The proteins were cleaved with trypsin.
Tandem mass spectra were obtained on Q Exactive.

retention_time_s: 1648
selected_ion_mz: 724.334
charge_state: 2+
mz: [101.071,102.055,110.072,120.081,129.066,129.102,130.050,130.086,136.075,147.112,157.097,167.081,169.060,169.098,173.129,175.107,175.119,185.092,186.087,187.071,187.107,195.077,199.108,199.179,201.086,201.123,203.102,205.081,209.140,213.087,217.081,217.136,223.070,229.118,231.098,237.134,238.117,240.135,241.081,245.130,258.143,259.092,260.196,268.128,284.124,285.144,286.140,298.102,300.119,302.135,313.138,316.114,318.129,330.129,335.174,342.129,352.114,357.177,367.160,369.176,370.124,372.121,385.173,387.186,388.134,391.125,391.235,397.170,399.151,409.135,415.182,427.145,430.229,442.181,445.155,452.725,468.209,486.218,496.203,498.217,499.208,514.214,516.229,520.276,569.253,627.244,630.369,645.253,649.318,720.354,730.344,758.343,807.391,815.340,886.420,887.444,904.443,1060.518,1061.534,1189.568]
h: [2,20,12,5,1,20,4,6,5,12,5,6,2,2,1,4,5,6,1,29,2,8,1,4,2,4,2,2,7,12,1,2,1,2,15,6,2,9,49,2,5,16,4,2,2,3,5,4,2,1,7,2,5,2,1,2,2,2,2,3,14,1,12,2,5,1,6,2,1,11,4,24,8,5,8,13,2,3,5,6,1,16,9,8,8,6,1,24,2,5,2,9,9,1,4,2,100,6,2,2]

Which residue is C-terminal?
K (lysine).

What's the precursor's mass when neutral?
Mass (neutral) 1446.653 Da, computed as (m/z − 1.00728) × 2.

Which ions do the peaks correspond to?
147.112 y1 +K, 260.196 y2 +I, 391.235 y3 +M, 520.276 y4 +E, 649.318 y5 +E, 720.354 y6 +A, 807.391 y7 +S, 904.443 y8 +P, 452.725 y8^2+, 1060.518 y10 +GV, 1189.568 y11 +E, 259.092 b2 +EE, 388.134 b3 +E, 445.155 b4 +G, 129.102 y1-H2O, 130.086 y1-NH3, 886.420 y8-H2O, 241.081 b2-H2O, 370.124 b3-H2O, 427.145 b4-H2O, 102.055 a1, 231.098 a2, 157.097 GV internal, 167.081 PS-H2O internal, 169.060 EG-H2O internal, 185.092 PS internal, 187.071 EG internal, 201.086 AE internal, 217.136 MI-CO internal, 245.130 MI internal, 268.128 EGV-H2O internal, 286.140 EGV internal, 298.102 EEG-H2O internal, 316.114 EEG internal, 330.129 AEE internal, 385.173 PSAE internal, 415.182 EEGV internal, 514.214 PSAEE internal, 645.253 PSAEEM internal

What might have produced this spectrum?
1. EEEGVPSAEEMIK - 99%

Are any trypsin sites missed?
The peptide contains none.

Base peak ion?
m/z 904.443 is identified as y8, representing the last 8 residues (PSAEEMIK), charge 1+.

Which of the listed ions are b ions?
b2, b3 and b4.